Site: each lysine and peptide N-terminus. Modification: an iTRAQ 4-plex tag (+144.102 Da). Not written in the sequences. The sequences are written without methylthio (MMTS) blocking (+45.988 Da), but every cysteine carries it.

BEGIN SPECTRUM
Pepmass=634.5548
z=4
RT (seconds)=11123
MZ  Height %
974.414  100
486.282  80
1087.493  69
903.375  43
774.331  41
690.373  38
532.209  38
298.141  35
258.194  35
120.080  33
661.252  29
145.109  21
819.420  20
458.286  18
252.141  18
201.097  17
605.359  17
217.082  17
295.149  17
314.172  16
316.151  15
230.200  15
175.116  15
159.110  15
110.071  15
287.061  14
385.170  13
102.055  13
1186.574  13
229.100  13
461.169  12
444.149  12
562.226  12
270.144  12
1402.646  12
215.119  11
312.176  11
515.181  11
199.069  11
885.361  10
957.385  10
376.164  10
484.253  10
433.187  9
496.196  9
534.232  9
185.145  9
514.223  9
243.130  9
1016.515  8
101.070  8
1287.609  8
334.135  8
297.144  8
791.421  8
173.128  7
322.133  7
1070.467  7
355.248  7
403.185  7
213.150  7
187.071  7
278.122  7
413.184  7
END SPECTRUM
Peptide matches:
1) LPMFGEQSVDTVIAELEACHR (99%)
Mods: only the fixed ones | Formula: C106[13C]3H175N28[15N]O34S3 | Explained intensity: 83% | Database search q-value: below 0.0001 | Organism: Acidithiobacillus ferrooxidans | Neutral mass: 2534.190 Da
What each peak is:
m/z 101.070: immonium Q
m/z 102.055: immonium E
m/z 110.071: immonium H
m/z 120.080: immonium F
m/z 145.109: tag ion
m/z 175.116: y1+
m/z 187.071: int(GE)
m/z 199.069: int(DT-H2O)
m/z 217.082: int(DT)
m/z 229.100: int(PM)
m/z 230.200: a1+
m/z 243.130: int(EL)
m/z 258.194: b1+
m/z 287.061: int(CH)
m/z 295.149: y2-NH3+
m/z 298.141: int(VDT-H2O)
m/z 312.176: y2+
m/z 314.172: int(IAE)
m/z 316.151: int(VDT)
m/z 334.135: int(FGE)
m/z 355.248: b2+
m/z 376.164: int(PMF)
m/z 433.187: int(PMFG)
m/z 444.149: y3-NH3+
m/z 458.286: a3+
m/z 461.169: y3+
m/z 486.282: b3+
m/z 515.181: y4-NH3+
m/z 532.209: y4+
m/z 562.226: int(PMFGE)
m/z 661.252: y5+
m/z 690.373: b5+
m/z 774.331: y6+
m/z 791.421: a6+
m/z 819.420: b6+
m/z 885.361: y7-H2O+
m/z 903.375: y7+
m/z 957.385: y8-NH3+
m/z 974.414: y8+
m/z 1016.515: b8-H2O+
m/z 1070.467: y9-NH3+
m/z 1087.493: y9+
m/z 1186.574: y10+
m/z 1287.609: y11+
m/z 1402.646: y12+

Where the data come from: Derived from Acidithiobacillus ferrooxidans ATCC 53993. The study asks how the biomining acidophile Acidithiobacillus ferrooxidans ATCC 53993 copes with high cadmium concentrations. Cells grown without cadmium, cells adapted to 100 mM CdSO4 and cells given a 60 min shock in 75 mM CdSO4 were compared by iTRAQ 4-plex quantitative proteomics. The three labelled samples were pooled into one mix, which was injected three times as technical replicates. Sample conditions: strain: ATCC 53993; material: cells; itraq mix: control (114), adapted to 100 mM CdSO4 (115), 60 min shock in 75 mM CdSO4 (116). Peptides were generated by digestion with trypsin. Note that the instrument was TripleTOF 5600.